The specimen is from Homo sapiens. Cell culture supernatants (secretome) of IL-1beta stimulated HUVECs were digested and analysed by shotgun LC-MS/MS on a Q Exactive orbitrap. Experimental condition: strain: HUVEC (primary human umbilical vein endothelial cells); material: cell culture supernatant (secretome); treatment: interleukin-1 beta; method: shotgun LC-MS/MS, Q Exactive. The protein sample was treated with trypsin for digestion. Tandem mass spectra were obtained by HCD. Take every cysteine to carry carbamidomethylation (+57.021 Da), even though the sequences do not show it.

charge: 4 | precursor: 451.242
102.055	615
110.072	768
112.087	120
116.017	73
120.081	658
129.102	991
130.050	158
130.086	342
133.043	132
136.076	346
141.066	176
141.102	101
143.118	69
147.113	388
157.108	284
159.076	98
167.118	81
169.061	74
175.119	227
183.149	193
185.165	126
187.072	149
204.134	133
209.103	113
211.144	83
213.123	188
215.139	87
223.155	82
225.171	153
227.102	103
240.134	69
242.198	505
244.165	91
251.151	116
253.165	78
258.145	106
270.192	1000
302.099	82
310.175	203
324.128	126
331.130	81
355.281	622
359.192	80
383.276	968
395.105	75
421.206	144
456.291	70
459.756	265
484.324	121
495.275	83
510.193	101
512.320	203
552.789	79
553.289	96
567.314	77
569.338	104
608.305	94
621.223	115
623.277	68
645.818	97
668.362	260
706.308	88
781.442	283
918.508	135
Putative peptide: RLLEGEDAHLTQ(deam)YKK
Confidence: confident, 99%
PTMs: deamidation on Q12
Protein match: Keratin, type I cytoskeletal 17 (KRT17, Q04695)
Residues whose order the peaks leave open: R1-L2, Q12-K14
Ion assignments:
- 102.055: immonium E
- 110.072: immonium H
- 112.087: immonium R-NH3
- 129.102: y1-H2O
- 130.086: y1-NH3
- 136.076: immonium Y
- 147.113: y1
- 159.076: int. EG-CO
- 169.061: int. EG-H2O
- 187.072: int. EG
- 209.103: int. AH
- 215.139: int. LT
- 223.155: int. HL-CO
- 242.198: a2
- 251.151: int. HL
- 253.165: b2-NH3
- 270.192: b2
- 302.099: int. GED
- 324.128: int. DAH
- 355.281: a3
- 383.276: b3
- 421.206: int. Q(deam)YK
- 459.756: y7++
- 484.324: a4
- 495.275: y8++
- 512.320: b4
- 552.789: y9++
- 553.289: y9++ isotope
- 567.314: y4
- 569.338: b5
- 608.305: y10-H2O++
- 645.818: y11++
- 668.362: y5
- 781.442: y6
- 918.508: y7